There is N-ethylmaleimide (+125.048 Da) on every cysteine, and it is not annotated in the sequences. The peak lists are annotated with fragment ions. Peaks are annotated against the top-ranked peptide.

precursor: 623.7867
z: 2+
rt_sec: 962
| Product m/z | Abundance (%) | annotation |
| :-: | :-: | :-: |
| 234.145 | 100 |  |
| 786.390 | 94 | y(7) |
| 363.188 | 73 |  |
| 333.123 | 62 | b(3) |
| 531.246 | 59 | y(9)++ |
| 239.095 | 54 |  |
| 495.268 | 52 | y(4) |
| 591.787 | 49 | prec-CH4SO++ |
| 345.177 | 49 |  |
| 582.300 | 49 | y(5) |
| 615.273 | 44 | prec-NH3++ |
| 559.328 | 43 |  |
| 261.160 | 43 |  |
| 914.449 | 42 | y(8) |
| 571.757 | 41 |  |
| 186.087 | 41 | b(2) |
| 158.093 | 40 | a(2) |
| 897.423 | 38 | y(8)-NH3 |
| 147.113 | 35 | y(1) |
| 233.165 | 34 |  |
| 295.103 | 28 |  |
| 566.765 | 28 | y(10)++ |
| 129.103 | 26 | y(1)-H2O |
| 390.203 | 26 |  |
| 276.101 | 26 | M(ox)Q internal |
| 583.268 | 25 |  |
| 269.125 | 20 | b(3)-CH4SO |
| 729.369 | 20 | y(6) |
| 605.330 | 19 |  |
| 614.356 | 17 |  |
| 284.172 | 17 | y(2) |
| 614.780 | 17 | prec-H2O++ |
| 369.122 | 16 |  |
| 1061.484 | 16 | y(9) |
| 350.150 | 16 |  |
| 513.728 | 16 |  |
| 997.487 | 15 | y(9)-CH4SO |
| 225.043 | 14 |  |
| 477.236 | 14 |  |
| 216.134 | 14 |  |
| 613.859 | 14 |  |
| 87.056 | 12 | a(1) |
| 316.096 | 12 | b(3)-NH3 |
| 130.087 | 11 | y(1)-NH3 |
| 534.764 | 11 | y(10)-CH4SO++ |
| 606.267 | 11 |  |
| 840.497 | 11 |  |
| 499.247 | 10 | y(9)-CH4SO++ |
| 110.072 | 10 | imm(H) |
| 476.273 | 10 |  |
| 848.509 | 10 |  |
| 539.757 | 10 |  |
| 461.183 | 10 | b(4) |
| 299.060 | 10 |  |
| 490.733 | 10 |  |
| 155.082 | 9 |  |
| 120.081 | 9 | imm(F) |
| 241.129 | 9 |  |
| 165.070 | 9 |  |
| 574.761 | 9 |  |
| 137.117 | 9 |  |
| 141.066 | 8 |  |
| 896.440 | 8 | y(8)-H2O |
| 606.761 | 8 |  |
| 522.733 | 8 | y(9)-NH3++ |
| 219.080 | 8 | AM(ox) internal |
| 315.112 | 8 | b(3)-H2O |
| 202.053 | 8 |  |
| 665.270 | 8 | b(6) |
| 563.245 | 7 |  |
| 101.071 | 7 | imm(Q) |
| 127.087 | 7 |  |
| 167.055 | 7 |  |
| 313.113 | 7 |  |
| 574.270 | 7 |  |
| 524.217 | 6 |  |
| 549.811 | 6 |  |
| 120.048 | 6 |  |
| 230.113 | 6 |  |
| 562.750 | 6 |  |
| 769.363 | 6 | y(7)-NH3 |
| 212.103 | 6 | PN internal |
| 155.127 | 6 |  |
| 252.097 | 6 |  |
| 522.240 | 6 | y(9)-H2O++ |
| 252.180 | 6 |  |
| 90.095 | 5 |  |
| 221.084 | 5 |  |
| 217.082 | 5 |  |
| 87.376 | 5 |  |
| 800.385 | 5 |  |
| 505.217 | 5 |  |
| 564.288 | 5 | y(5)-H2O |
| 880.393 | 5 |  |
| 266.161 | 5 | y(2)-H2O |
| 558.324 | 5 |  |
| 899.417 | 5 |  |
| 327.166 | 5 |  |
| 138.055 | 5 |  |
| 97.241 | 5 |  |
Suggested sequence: NAM(ox)QGFSPNHK
Match confidence: 99%
Chemical formula: C52H79N17O17S
Theoretical neutral mass: 1245.5561 Da
Precursor error: +2.2 ppm
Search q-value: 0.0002
Residues whose order the peaks leave open: P8-N9

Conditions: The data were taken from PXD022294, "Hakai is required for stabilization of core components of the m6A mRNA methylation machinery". Source organism: Drosophila melanogaster. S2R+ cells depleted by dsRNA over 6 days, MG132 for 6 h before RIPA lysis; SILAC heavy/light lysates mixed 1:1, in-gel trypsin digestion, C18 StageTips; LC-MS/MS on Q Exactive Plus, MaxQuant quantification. Experimental condition: strain: S2R+; material: cells; silac mix: Hakai knockdown (heavy) vs lacZ control knockdown (light), forward. Protein cleavage by trypsin. Instrument = Q Exactive Plus; fragmentation = HCD.